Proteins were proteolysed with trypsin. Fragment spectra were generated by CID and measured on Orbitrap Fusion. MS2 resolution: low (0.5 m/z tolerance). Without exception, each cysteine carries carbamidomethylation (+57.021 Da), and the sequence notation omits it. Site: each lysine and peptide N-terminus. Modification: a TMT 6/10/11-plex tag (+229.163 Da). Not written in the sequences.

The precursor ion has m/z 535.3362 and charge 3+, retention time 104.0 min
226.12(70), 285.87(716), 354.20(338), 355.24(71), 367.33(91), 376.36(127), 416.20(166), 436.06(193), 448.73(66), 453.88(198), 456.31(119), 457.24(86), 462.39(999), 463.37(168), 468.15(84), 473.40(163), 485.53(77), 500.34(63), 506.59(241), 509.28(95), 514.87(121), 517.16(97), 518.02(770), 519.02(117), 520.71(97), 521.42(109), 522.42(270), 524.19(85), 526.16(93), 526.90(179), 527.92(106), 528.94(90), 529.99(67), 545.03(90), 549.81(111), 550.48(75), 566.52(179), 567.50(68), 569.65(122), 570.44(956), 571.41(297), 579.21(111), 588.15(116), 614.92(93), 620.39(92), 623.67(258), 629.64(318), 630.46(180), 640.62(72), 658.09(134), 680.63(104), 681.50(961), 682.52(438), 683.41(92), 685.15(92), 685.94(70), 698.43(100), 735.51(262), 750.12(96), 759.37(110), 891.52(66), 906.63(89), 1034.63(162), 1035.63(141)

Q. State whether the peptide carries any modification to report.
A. No, none.

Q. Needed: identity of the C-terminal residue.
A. K (lysine).

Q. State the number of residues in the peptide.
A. 11 residues in total.

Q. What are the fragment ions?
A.
- 376.36: y1
- 473.40: y2
- 570.44: y3
- 285.87: y3++
- 698.43: y4
- 462.39: y6++
- 681.50: b5
- 906.63: b7
- 1034.63: b8
- 518.02: b8++
- 614.92: b10++
- 456.31: b2 or y2-NH3
- 571.41: y3 13C
- 682.52: b5 13C

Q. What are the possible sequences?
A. {"LLPGAPQQPPK": "99%"}